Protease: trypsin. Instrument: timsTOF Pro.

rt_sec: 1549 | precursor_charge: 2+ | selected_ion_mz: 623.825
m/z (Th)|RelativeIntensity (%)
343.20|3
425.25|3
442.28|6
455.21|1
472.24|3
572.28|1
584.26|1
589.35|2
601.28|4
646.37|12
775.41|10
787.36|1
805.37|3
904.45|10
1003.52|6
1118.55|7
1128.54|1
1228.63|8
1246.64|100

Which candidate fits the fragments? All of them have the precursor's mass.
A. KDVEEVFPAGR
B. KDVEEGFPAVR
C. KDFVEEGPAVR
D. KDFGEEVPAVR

KDVEEGFPAVR (B). Matched b and y ion counts: 8 for A, 11 for B, 4 for C and 4 for D.

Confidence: high
Fragment annotation: y4 (442.28); y5 (589.35); y6 (646.37); y7 (775.41); y8 (904.45); y9 (1003.52); y10 (1118.55); b3 (343.20); b4 (472.24); b5 (601.28); b7 (805.37); y4-NH3 (425.25); b4-NH3 (455.21); b5-NH3 (584.26); b7-H2O (787.36); precursor (1246.64)